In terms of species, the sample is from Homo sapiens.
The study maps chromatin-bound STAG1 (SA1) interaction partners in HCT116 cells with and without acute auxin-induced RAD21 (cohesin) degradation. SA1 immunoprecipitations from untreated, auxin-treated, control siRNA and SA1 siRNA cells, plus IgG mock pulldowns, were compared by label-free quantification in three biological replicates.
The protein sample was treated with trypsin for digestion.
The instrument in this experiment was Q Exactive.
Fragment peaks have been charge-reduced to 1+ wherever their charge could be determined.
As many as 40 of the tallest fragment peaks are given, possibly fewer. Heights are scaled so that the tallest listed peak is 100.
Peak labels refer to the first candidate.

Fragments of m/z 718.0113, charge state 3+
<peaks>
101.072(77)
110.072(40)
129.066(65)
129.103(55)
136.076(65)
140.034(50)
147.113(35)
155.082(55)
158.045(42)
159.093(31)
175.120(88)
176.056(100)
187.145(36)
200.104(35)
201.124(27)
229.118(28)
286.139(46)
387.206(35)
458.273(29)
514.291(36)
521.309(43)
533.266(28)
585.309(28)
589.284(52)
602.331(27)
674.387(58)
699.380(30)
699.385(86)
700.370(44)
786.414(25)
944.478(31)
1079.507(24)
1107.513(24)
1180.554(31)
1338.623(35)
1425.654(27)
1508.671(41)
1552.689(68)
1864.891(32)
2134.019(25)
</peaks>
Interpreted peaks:
* 175.120 = y(1)
* 101.072 = a(2)
* 1552.689 = y(16)
* 129.066 = b(2)
* 200.104 = b(3)
* 944.478 = y(10)
* 699.380 = y(7)
* 458.273 = y(4)
* 602.331 = y(6)
* 786.414 = y(8)
* 1107.513 = b(12)
* 1079.507 = a(12)
Sequences that fit:
* GAASTLVPGVSETSASPGSPSVR and a calcium ion in place of two protons (+37.947 Da), position not fixed by the fragments (40%)
Measured neutral mass: 2151.012 Da